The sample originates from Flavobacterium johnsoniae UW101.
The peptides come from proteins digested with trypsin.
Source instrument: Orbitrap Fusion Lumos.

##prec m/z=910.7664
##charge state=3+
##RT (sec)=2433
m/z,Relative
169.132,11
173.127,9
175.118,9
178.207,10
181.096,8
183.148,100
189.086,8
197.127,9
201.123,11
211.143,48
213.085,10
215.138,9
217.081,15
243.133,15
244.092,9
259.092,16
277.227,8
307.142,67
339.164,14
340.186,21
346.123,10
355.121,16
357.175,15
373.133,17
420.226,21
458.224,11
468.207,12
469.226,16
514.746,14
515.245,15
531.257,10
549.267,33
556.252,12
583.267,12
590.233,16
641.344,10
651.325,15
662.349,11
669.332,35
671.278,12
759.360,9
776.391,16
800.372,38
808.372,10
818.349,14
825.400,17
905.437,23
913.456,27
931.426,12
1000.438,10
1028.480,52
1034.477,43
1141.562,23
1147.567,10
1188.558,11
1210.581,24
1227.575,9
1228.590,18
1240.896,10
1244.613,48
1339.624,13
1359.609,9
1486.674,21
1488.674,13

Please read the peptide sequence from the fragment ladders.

The uncharged mass of the precursor at m/z 910.7664 (3+) is 2729.277 Da.

y series, read from the C-terminus, starting from water plus a proton (19.018):
y2 307.142: +288.124 = possibly C(+57.02) + K
y3 420.226: +113.084 = L/I
y4 549.267: +129.041 = E
y5 662.349: +113.082 = L/I
y6 776.391: +114.042 = N
y7 905.437: +129.046 = E
y8 1034.477: +129.040 = E
y9 1147.567: +113.090 = L/I
y10 1244.613: +97.046 = P
From the last y ion to the whole peptide (MH+): 1485.67 = a stretch of undetermined residues

For the b series, read from the N-terminus and start from a proton (1.007):
b2 211.143: +210.136 = possibly L/I + P
b ion 669.332: +458.189 = a stretch of undetermined residues
b ion 800.372: +131.040 = M
b ion 913.456: +113.084 = L/I
b ion 1028.480: +115.024 = D
b ion 1141.562: +113.082 = L/I
b ion 1228.590: +87.028 = S
b ion 1486.674: +258.084 = maybe E + E

Sequence with mass gaps: [210.136 Da][458.189 Da]MLDLS[258.084 Da]PLEENLEL[288.124 Da]. Leu and Ile weigh the same, so both are written L.

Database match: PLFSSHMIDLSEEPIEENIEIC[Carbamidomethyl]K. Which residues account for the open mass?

PL weighs 210.137, for the gap of 210.136.
FSSH weighs 458.191, for the gap of 458.189.
EE weighs 258.085, for the gap of 258.084.
C[Carbamidomethyl]K weighs 288.126, for the gap of 288.124.
Calculated mass 2729.293 Da; observed 2729.277 Da.

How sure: 99%
Peaks accounted for:
307.142 → y2
420.226 → y3
549.267 → y4
662.349 → y5
776.391 → y6
905.437 → y7
1034.477 → y8
1147.567 → y9
1244.613 → y10
211.143 → b2
669.332 → b6
800.372 → b7
913.456 → b8
1028.480 → b9
514.746 → b9^2
1141.562 → b10
1228.590 → b11
1486.674 → b13
531.257 → y4-H2O
759.360 → y6-NH3
1227.575 → y10-NH3
651.325 → b6-H2O
1210.581 → b11-H2O
1339.624 → b12-H2O
183.148 → a2
173.127 → internal LS-CO
189.086 → internal SE-CO
201.123 → internal LS
215.138 → internal IE-CO
217.081 → internal SE
243.133 → internal IE
244.092 → internal EN
259.092 → internal EE
339.164 → internal ENI-H2O
340.186 → internal EPI
346.123 → internal SEE
355.121 → internal EEN-H2O
357.175 → internal ENI
373.133 → internal EEN
469.226 → internal EEPI
583.267 → internal PIEEN
515.245 → b9^2 isotope